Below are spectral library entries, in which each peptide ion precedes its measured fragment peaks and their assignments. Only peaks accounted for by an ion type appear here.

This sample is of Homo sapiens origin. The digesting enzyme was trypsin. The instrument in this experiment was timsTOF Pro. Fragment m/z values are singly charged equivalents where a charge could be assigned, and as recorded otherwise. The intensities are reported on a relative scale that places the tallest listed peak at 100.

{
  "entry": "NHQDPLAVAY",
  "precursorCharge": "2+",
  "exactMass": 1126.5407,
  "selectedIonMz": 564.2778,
  "mz": [253.1213,352.1934,388.6919,495.1976,592.2434,705.3335,759.3431,776.3705,847.4417,858.4233,875.4364,946.4801],
  "intensity": [6,6,8,46,19,14,8,100,14,7,16,9],
  "ann": ["y2","y3","b7²⁺","b4","b5","b6","b7-NH3","b7","a8","b8-NH3","b8","b9"]
}
Posterior probability: 0.99

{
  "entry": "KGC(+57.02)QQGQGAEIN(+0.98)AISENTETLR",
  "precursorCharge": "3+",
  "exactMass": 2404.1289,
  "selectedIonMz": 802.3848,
  "mz": [422.6902,458.2106,474.2135,475.2308,518.2922,531.7759,602.2671,619.3408,636.7836,659.2936,733.3858,745.8730,787.3530,827.8742,844.3690,862.4244,898.3772,915.4148,932.4402,949.4606,1044.4517,1045.5164,1062.5439,1133.5710,1157.5397,1248.6080,1254.5609,1325.5878,1343.5956,1361.6910,1428.6901,1438.6732,1456.6881],
  "intensity": [10,10,5,2,7,14,7,7,5,2,22,7,22,4,5,9,6,13,5,100,52,7,35,9,34,32,2,8,39,21,4,7,16],
  "ann": ["b8²⁺","b9²⁺","b4","y8²⁺","y4","y9²⁺","b5","y5","b12²⁺","b6","y6","y13²⁺","b7","b16-H2O²⁺","b8","y7","b9-NH3","b9","y8-NH3","y8","b10","y9-NH3","y9","y10","b11","y11","b12-H2O","b13-H2O","b13","y12","a14","b14-H2O","b14"]
}
Posterior probability: 0.99

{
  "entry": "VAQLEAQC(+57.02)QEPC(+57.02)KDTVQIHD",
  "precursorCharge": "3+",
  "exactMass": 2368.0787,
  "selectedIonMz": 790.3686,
  "mz": [271.1031,299.1690,371.1918,412.2480,478.2422,512.2416,524.2703,541.3008,598.2800,612.3359,671.3093,740.3955,815.3539,827.3954,829.3651,879.3914,914.9033,970.9247,1091.0054,1099.9873,1212.5677,1740.7566,1957.8481,2070.9304,2180.9646,2198.9788,2270.0127,2369.0881],
  "intensity": [10,8,5,18,5,4,3,27,6,7,8,8,6,7,3,8,40,4,2,7,32,11,71,100,34,52,13,90],
  "ann": ["y2","b3","internal-QLE","b4","y8²⁺","y4","b5-NH3","b5","y10-NH3²⁺","b6","y11²⁺","b7","y13²⁺","y7","b14²⁺","y14²⁺","y15²⁺","y16-NH3²⁺","y18-H2O²⁺","y18²⁺","y10","b15-H2O","y16","y17","y18-H2O","y18","y19","precursor"]
}
Posterior probability: 0.99